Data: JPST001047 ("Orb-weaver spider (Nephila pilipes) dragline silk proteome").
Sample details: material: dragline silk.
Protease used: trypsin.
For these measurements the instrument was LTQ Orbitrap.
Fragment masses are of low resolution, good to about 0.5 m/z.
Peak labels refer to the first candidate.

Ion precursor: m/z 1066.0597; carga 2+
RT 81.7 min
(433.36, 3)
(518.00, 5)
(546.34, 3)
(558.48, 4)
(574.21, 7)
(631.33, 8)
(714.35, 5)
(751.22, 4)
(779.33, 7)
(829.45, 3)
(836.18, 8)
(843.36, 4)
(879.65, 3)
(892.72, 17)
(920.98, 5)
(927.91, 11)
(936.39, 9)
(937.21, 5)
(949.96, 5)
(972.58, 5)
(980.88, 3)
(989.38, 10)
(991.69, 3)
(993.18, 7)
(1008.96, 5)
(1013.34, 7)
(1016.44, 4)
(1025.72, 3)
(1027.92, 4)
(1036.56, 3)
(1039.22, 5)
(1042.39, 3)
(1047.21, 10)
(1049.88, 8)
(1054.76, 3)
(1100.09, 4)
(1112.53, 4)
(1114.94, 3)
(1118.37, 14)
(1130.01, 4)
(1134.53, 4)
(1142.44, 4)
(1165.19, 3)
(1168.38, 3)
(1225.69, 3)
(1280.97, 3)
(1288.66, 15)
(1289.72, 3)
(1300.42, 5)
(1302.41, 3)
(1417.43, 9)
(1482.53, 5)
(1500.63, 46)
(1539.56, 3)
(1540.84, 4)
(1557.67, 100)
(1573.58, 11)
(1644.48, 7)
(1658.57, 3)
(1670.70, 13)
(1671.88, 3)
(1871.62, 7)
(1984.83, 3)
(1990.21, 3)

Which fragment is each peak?
y7+ = 714.35; y8+ = 829.45; y9+ = 989.38; y10+ = 1118.37; y12+ = 1288.66; y14+ = 1500.63; y15+ = 1557.67; y15++ = 779.33; y16+ = 1670.70; y17++ = 892.72; y18++ = 927.91; b5+ = 574.21; b6+ = 631.33; b8+ = 843.36; b10+ = 1013.34; b11+ = 1142.44; b12+ = 1302.41; b13+ = 1417.43; b15+ = 1573.58; b19+ = 1984.83; y14-H2O+ = 1482.53; y15-H2O+ = 1539.56; a5+ = 546.34; y12+ 13C = 1289.72; y16+ 13C = 1671.88

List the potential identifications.
#1 YLALLGPDGLEC(+57.02)DGVANLIK | firm

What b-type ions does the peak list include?
b5, b6, b8, b10, b11, b12, b13, b15 and b19.

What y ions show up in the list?
y7, y8, y9, y10, y12, y14, y15, y16, y17 and y18.

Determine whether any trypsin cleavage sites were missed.
Zero missed sites.